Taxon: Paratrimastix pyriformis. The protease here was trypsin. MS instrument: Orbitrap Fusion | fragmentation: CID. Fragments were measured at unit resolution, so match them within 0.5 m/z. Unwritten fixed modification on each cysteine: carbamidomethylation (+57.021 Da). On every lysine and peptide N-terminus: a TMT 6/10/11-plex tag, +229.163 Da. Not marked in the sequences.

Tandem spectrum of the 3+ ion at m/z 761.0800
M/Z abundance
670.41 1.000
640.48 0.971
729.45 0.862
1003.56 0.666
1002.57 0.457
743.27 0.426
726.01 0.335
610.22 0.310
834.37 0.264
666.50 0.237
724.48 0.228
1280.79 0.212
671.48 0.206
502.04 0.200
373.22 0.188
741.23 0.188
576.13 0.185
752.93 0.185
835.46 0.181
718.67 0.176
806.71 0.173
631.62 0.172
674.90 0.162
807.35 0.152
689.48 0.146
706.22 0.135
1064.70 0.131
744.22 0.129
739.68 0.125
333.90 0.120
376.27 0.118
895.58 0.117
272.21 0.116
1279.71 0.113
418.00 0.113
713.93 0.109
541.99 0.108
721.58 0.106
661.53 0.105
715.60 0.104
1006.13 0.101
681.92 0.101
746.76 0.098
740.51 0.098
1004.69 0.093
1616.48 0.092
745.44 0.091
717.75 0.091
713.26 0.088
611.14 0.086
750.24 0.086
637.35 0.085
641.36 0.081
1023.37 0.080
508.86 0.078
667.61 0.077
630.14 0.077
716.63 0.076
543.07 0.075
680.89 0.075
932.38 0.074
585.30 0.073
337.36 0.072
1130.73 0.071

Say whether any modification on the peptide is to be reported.
No reportable modification.

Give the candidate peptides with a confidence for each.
{"GGPTQPQQQQPAPAPPVTPR": "confident, 99%"}

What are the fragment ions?
y(2)+ (272.21), y(6)++ (333.90), y(3)+ (373.22), y(8)++ (418.00), y(10)++ (502.04), y(12)++ (630.14), b(10)++ (640.48), y(6)+ (666.50), y(6)+ isotope (667.61), b(5)+ (670.41), b(5)+ isotope (671.48), b(12)-H2O++ (715.60), b(12)++ (724.48), y(15)++ (806.71), y(8)+ (834.37), y(8)+ isotope (835.46), b(7)+ (895.58), y(10)+ (1002.57), b(8)+ (1023.37), y(11)+ (1130.73), b(10)+ (1279.71)

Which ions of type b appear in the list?
b5, b7, b8, b10 and b12.

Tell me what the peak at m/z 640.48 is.
Peak at m/z 640.48, assigned b(10)++: the first 10 residues (GGPTQPQQQQ), charge 2+.

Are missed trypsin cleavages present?
No site was missed.

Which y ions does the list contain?
y2, y3, y6, y8, y10, y11, y12 and y15.